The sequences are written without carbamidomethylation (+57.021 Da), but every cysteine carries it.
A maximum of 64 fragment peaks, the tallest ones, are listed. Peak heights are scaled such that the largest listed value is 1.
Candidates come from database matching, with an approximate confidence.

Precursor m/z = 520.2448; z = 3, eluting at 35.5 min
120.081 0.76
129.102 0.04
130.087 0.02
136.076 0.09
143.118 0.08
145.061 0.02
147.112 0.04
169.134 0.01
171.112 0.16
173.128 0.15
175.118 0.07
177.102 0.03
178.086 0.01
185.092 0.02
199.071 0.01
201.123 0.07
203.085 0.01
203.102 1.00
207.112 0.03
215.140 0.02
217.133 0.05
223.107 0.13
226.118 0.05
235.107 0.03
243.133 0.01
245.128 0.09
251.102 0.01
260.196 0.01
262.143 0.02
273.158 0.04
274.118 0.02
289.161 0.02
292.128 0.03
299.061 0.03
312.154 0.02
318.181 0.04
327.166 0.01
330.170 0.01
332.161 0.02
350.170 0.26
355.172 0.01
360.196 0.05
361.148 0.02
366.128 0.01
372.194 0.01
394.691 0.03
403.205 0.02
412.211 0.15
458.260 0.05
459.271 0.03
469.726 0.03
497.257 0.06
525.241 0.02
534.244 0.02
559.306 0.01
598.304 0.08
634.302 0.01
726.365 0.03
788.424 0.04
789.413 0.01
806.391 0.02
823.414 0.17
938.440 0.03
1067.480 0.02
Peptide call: SGFSLEDPQTHANR (0.99)
PTMs: none
Formula: C65H99N21O24
From protein: Heat shock protein HSP 90-alpha (Hsp90aa1, P07901)
Protein positions: 675-688
Precursor neutral mass: 1557.713 Da
Cleavage: one end was not made by the enzyme
Stretches of unproven order: S1-G2, S4-L5
Labelled peaks:
y1 +R	175.12
y2 +N	289.16
y3 +A	360.20
y4 +H	497.26
y5 +T	598.30
y6 +Q	726.37
y7 +P	823.41
y7++	412.21
y8 +D	938.44
y8++	469.73
y9 +E	1067.48
y9++	534.24
y11++ +SL	634.30
b2 +SG	145.06
b3 +F	292.13
y6-NH3++	355.17
y7-NH3	806.39
y7-H2O++	403.21
y9-H2O++	525.24
b3-H2O	274.12
b4-H2O	361.15
int(PQT)	327.17
Imm-F	120.08

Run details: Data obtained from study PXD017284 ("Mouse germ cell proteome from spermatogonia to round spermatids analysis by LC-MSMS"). Species of origin: Mus musculus. The sample: material: male germ cells; time: round spermatids; fraction: fraction 1. Protease used: trypsin. The fragmentation method was HCD, and the measurements were made on Q Exactive HF.